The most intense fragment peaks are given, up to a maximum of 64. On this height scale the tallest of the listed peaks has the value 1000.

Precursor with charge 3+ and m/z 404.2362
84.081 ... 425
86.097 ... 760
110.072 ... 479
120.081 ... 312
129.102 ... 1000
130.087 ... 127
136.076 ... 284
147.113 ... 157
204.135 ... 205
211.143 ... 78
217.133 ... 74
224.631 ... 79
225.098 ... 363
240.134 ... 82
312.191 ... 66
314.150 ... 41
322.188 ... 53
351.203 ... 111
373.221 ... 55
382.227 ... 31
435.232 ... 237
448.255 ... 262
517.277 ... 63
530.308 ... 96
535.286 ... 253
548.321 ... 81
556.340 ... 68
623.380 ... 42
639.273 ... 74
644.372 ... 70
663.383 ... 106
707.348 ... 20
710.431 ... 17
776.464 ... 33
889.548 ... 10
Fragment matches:
  129.102 y1-H2O
  86.097 immonium L/I
  110.072 immonium H
  84.081 immonium K-NH3
  225.098 b2
  120.081 immonium F
  448.255 y4
  535.286 y5
  435.232 b4
  204.135 y2
  147.113 y1
  130.087 y1-NH3
  351.203 y3
  663.383 y6
  530.308 b5-H2O
  548.321 b5
  224.631 y4^2
  211.143 int. PL
  517.277 y5-H2O
  373.221 b7-H2O^2
  776.464 y7
  382.227 b7^2
  889.548 y8
Likeliest peptide: HSPLLKSPFGK, 99%
PTMs: none
Mass error: -0.2 ppm
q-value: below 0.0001
Protein match: Kinesin-like protein KIF20A (Kif20a, P97329)
Location: 875-885
Precursor neutral mass: 1209.687 Da
Order taken from the database: H1-S2

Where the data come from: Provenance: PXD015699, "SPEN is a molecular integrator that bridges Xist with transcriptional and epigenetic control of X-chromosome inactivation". Species of origin: Mus musculus. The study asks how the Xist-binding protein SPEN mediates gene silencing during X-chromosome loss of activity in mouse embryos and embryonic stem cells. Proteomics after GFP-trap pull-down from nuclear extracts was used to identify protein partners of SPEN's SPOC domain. Sample details: material: nuclear extract; extract: GFP-trap immunoprecipitate. The protein sample was treated with trypsin for digestion. Setup: Q Exactive HF-X, HCD.